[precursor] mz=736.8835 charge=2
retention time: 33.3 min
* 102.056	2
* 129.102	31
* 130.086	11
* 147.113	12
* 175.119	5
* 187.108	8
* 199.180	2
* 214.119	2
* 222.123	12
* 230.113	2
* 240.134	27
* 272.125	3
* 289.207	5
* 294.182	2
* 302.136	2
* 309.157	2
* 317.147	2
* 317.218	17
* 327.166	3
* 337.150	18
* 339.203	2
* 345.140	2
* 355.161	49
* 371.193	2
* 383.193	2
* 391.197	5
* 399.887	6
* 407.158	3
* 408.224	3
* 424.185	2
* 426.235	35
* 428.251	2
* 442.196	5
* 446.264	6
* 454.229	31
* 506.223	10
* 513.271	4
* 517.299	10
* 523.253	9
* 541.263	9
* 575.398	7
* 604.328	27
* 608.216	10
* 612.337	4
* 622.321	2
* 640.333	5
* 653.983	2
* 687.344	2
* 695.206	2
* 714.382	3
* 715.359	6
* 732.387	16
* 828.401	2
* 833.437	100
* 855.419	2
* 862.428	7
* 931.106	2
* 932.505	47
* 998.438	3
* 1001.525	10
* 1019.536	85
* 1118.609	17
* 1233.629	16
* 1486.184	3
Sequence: (-17.03)-QKDVSVTQSAEGIK 0.99
Modifications: cyclisation to pyroglutamate on the N-terminus
Chemical formula: C62H105N17O24
Calculated monoisotopic mass: 1471.7518 Da
Precursor error: +0.4 ppm
Explained intensity: 86%
Backbone bonds with an ion: 11 of 13
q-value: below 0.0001
Order taken from the database: Q1-K2, G12-I13
Labelled peaks:
* 102.056	2 <imm. E>
* 129.102	31 <y1-H2O>
* 130.086	11 <y1-NH3>
* 147.113	12 <y1>
* 175.119	5 <?>
* 187.108	8 <internal-VS>
* 199.180	2 <?>
* 214.119	2 <?>
* 222.123	12 <b2-H2O>
* 230.113	2 <internal-TQ>
* 240.134	27 <b2>
* 272.125	3 <?>
* 289.207	5 <?>
* 294.182	2 <?>
* 302.136	2 <internal-DVS>
* 309.157	2 <?>
* 317.147	2 <internal-TQS>
* 317.218	17 <y3>
* 327.166	3 <a3>
* 337.150	18 <b3-H2O>
* 339.203	2 <?>
* 345.140	2 <internal-SAEG>
* 355.161	49 <b3>
* 371.193	2 <b7^2>
* 383.193	2 <?>
* 391.197	5 <?>
* 399.887	6 <?>
* 407.158	3 <?>
* 408.224	3 <?>
* 424.185	2 <?>
* 426.235	35 <a4>
* 428.251	2 <y4-H2O>
* 442.196	5 <?>
* 446.264	6 <y4>
* 454.229	31 <b4>
* 506.223	10 <?>
* 513.271	4 <a5>
* 517.299	10 <y5>
* 523.253	9 <b5-H2O>
* 541.263	9 <b5>
* 575.398	7 <?>
* 604.328	27 <y6>
* 608.216	10 <?>
* 612.337	4 <a6>
* 622.321	2 <b6-H2O>
* 640.333	5 <b6>
* 653.983	2 <?>
* 687.344	2 <?>
* 695.206	2 <?>
* 714.382	3 <y7-H2O>
* 715.359	6 <y7-NH3>
* 732.387	16 <y7>
* 828.401	2 <?>
* 833.437	100 <y8>
* 855.419	2 <?>
* 862.428	7 <?>
* 931.106	2 <?>
* 932.505	47 <y9>
* 998.438	3 <?>
* 1001.525	10 <y10-H2O>
* 1019.536	85 <y10>
* 1118.609	17 <y11>
* 1233.629	16 <y12>
* 1486.184	3 <?>

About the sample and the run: Species: Schistosoma mansoni. Digestion protease: trypsin.